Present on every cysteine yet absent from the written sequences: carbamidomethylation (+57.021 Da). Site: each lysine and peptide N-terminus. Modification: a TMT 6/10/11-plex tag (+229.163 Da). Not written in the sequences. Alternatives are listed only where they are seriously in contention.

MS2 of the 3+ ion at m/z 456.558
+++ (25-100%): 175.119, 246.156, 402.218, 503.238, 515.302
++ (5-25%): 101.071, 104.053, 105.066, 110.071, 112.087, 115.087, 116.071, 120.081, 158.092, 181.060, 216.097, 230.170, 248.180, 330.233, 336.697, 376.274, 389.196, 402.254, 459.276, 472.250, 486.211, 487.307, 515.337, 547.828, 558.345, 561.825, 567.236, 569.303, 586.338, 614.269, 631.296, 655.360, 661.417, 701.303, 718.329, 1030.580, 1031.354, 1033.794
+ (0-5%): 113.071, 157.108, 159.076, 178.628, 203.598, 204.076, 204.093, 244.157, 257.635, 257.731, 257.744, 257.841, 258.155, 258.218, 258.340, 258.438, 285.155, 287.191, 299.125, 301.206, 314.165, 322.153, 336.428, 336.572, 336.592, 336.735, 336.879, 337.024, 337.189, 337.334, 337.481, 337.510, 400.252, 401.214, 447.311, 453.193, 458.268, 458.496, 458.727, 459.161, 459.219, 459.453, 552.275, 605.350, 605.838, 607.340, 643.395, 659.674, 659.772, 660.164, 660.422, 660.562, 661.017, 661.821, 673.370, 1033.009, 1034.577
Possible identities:
* GDIASQNMM[+15.9949]R (confidence 85%)
* GDIASQNM[+15.9949]MR (confidence 15%)
Same sequence; the site is what is uncertain.
Molecular formula: C51[13C]4H95N16[15N]O19S2; Theoretical neutral mass: 1366.6536 Da; Bond coverage: 9 of 9; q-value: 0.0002; From protein: Collagen alpha-1(XII) chain (Col12a1, Q60847); Species: Mus musculus; Measured neutral mass: 1366.652 Da; Order not fixed by the main ion series: none
Fragment annotation, taking the likeliest candidate: 101.071 (immonium Q), 104.053 (immonium M), 112.087 (immonium R-17), 157.108 (y1-18), 158.092 (y1-17), 175.119 (y1), 230.170 (cleaved tag), 258.155 (y2-64), 287.191 (b1), 322.153 (y2), 389.196 (y3-64), 402.218 (b2), 453.193 (y3), 487.307 (a3), 503.238 (y4-64), 515.302 (b3), 558.345 (a4), 567.236 (y4), 586.338 (b4), 631.296 (y5-64), 655.360 (b5-18), 673.370 (b5), 718.329 (y6-64)

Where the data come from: Origin (species): Mus musculus. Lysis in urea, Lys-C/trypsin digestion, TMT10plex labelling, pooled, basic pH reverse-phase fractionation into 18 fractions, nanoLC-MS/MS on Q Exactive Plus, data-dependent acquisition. Sample details: material: primary lung fibroblasts; tmt channels: control, hypoosmotic, hyperosmotic, low temperature, high temperature (duplicates) mixed in one run. The protease here was trypsin. Fragmentation used: HCD.